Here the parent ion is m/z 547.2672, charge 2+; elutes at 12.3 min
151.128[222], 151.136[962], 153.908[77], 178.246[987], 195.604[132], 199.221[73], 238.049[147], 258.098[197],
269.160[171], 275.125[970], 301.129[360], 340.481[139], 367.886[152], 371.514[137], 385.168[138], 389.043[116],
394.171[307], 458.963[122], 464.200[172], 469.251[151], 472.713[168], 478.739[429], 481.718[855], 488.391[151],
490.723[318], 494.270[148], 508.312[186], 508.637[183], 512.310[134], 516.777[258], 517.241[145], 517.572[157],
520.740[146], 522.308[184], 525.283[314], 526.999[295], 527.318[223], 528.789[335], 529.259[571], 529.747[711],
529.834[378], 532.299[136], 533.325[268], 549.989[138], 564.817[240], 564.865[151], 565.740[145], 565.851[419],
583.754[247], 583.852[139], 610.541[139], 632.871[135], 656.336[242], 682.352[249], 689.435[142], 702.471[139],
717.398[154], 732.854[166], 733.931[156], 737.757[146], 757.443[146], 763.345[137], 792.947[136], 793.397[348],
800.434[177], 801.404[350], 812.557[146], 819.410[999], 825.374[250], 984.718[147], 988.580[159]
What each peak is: 269.160 (y2+), 494.270 (y4+), 682.352 (y6+), 819.410 (y7+), 478.739 (y8++), 275.125 (b2+), 825.374 (b7+), 481.718 (b8++), 801.404 (y7-H2O+), 394.171 (b3-H2O+), 472.713 (b8-H2O++)
Likeliest peptide: HHHTSPQHL
Confidence: 99%
Mods: none
Formula: C47H68N18O13
Monoisotopic mass: 1092.5213 Da
Matched intensity: 26%
Bond coverage: 6 of 8
Residues whose order the peaks leave open: T4-S5, P6-Q7

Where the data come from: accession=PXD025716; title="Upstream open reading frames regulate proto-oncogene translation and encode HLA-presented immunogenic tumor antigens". Sample from Homo sapiens. Measurement was carried out with no protease digestion. Fragmentation was carried out by CID.